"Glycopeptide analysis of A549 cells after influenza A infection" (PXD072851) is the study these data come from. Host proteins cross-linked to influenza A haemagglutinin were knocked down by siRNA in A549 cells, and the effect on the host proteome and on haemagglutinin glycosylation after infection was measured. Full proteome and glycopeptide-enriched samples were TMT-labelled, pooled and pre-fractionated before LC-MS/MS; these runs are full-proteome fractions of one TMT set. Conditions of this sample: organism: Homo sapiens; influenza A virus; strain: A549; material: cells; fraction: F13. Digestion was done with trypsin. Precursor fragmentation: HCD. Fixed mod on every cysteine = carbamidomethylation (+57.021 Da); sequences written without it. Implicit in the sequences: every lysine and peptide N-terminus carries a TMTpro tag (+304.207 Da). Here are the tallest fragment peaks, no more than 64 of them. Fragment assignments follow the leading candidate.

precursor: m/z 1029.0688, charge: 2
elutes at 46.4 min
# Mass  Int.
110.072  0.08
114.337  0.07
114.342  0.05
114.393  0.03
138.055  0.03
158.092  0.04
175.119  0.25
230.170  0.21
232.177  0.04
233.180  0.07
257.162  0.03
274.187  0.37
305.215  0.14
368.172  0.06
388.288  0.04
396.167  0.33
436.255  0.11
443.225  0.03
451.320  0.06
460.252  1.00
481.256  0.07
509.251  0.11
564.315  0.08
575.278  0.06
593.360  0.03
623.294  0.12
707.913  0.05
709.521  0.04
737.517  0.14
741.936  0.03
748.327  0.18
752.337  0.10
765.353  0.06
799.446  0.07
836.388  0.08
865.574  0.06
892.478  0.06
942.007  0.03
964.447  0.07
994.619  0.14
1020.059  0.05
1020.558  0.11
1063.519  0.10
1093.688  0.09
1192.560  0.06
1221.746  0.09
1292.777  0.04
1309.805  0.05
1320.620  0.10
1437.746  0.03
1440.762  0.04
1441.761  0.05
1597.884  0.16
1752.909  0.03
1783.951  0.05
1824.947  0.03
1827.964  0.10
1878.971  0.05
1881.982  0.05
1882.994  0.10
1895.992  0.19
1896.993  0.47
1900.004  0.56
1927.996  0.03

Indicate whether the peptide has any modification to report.
Yes, namely oxidation to kynurenine on W7.

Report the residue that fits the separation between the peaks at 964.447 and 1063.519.
The gap amounts to 99.072; the matching residue is valine (V) at residue mass 99.068.

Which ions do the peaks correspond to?
y1 175.119, y2 274.187, y4 460.252, y5 575.278, y6 765.353, y7 836.388, y8 964.447, y9 1063.519, y10 1192.560, y11 1320.620, b1 737.517, b2 865.574, b3 994.619, b4 1093.688, b5 1221.746, b6 1292.777, b7²⁺ 741.936, b8 1597.884, b8²⁺ 799.446, b10 1783.951, b10²⁺ 892.478, b11²⁺ 942.007, y1-NH3 158.092, y2-NH3 257.162, y4-NH3 443.225, y6-NH3 748.327, a1 709.521, p-H2O²⁺ 1020.059, p-NH3²⁺ 1020.558, tag ion 305.215

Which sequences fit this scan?
1) KQEVQAW[Trp->Kynurenin]DGEVR (90%)

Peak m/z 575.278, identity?
The identity of the m/z 575.278 peak is y5: the last 5 residues (DGEVR), charge 1+.

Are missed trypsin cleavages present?
1 skipped, after K1.

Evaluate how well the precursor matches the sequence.
Calc. m/z 1029.0672, error +1.6 ppm.

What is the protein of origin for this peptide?
Ubiquitin carboxyl-terminal hydrolase 5 (USP5, P45974, Homo sapiens), residues 163 to 174.